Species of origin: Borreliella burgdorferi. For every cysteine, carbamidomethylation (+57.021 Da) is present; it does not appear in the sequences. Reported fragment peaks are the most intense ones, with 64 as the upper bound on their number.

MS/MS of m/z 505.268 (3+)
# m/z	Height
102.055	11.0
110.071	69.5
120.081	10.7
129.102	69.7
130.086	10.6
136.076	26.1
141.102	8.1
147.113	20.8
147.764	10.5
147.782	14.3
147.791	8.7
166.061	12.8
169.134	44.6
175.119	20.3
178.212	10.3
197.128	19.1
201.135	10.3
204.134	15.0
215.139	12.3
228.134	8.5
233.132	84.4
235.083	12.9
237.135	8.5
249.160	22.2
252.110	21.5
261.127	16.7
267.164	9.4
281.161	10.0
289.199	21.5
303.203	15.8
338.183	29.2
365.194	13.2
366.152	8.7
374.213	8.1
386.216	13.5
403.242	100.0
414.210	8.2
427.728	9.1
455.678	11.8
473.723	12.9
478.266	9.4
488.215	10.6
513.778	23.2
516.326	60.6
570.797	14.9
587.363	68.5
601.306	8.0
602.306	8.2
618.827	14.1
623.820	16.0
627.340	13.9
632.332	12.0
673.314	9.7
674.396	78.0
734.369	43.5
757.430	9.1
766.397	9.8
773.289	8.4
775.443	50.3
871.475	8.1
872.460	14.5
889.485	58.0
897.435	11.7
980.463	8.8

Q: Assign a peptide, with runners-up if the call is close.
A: LFRVASM(ox)ASEKMK
Match confidence: 85%
Alternative assignments: LFRVASMASEKM(ox)K, 15%
Positional isomers that this scan does not fully resolve.

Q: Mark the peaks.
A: immonium E = 102.055, immonium F = 120.081, y1-H2O = 129.102, y1-NH3 = 130.086, y1 = 147.113, y2-NH3 = 261.127, y6-H2O 2+ = 338.183, internal-FRV = 403.242, b4 = 516.326, b5 = 587.363, b11 2+ = 618.827, b6 = 674.396, b7-CH4SO = 757.430, y9-H2O = 980.463

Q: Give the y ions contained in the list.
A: y1.

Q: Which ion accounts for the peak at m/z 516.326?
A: mz=516.326; ion=b4; description=the first 4 residues (LFRV), charge 1+